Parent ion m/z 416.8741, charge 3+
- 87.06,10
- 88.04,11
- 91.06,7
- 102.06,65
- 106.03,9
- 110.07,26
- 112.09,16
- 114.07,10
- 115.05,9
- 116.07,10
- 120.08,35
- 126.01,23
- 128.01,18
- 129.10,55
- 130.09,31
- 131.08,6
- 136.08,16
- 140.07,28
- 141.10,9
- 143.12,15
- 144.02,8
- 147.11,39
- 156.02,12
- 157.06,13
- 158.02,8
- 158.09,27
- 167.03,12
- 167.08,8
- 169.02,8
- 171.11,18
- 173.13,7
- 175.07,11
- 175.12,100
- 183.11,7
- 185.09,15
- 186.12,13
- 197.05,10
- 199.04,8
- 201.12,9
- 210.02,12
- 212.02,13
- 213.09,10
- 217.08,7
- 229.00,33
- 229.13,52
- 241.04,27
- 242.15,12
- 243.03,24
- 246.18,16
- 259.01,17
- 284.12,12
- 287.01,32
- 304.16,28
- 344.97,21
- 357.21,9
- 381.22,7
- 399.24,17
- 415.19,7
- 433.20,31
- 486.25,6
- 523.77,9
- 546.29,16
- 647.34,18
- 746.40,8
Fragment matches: y1 +R 175.12 | y2 +E 304.16 | y3 +E 433.20 | y4 +L 546.29 | y5 +T 647.34 | y6 +V 746.40 | y8^2+ +DK(cam) 523.77 | y1-NH3 158.09 | y3-H2O 415.19 | a2 175.07 | imm D 88.04 | imm E 102.06 | imm R-NH3 112.09
Candidates:
#1 SDDK(cam)VTLEER [30%]
#2 SDD(cam)KVTLEER [25%]
#3 (cam)-SDDKVTLEER [15%]
The site of the modification is ambiguous.
Observed mass: 1247.600 Da

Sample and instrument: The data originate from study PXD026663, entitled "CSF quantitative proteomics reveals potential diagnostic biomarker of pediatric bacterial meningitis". In terms of species, the sample is from Homo sapiens. The proteins had been digested by trypsin. The mass spectrometer was Q Exactive. Processing: isotope clusters collapsed and converted to charge 1; other peaks left as measured.